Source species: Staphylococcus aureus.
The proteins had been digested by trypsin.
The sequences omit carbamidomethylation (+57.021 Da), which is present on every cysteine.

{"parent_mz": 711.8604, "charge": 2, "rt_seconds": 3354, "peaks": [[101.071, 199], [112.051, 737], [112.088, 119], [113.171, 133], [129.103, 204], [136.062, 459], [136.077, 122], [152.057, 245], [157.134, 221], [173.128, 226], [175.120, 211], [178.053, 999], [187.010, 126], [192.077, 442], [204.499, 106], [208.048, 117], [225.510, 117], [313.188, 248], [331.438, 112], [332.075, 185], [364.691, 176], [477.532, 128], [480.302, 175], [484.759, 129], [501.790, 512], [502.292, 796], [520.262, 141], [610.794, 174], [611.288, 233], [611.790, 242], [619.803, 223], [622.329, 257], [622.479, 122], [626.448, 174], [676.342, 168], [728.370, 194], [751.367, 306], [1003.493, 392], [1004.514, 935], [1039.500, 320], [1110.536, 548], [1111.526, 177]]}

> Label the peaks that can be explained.
175.12,y1+
622.33,y5+
751.37,y6+
1039.50,y8+
520.26,y8++
1110.54,y9+
619.80,y10++
676.34,y11++
313.19,b3+
610.79,y10-H2O++
611.29,y10-NH3++
157.13,a2+
101.07,imm. Q
112.09,imm. R-NH3
136.08,imm. Y
611.79,y10-NH3++ 13C

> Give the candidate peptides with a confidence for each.
AIQACKEYGVQR (prob. 99%)

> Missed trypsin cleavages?
1, C-terminal to K6.

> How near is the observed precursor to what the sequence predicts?
Theoretical m/z 711.8615; mass error -1.6 ppm.

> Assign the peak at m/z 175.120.
Ion y1+ is the peak at m/z 175.120: the last residue (R), charge 1+.